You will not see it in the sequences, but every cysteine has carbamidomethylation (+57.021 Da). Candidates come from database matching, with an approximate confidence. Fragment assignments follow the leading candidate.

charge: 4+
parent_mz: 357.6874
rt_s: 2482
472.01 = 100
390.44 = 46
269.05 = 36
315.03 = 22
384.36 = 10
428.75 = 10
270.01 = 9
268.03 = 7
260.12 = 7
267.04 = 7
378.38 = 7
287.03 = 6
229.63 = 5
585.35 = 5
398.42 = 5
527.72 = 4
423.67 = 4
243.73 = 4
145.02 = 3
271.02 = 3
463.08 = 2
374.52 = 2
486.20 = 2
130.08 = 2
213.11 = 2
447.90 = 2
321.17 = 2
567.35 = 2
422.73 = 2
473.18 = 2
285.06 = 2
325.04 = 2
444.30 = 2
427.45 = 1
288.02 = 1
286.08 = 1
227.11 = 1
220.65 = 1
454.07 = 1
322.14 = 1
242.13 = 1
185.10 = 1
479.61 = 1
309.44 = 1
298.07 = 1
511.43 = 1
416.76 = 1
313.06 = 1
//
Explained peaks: 472.01 = y7++ | 315.03 = y7+++ | 390.44 = y9+++ +PE | 428.75 = y10+++ +D | 145.02 = b2 +SG | 260.12 = b3 +D | 486.20 = b5 +PE | 130.08 = y1-H2O | 384.36 = y9-H2O+++
Possible sequences: {"SGDPEPVRKWKE": 0.99}
Chemical formula: C63H98N18O20; Monoisotopic mass: 1426.7205 Da; Precursor error: +0.0 ppm; Matched intensity: 59%; Cleavages seen: 3 of 11; Measured neutral mass: 1426.720 Da; Residues whose order the peaks leave open: S1-G2, P4-E5, P6-E12

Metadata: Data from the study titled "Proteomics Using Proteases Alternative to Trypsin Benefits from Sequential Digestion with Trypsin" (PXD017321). Origin (species): Schizosaccharomyces pombe OY26. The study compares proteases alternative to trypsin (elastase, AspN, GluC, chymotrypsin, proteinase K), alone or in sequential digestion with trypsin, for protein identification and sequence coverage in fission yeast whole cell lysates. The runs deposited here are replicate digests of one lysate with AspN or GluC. The sample: strain: oy26; material: whole cell lysate; extract: in-gel digest with GluC. Digestion enzyme: Glu-C. Acquisition: CID on LTQ Orbitrap Elite. MS2 resolution: low (0.5 m/z tolerance).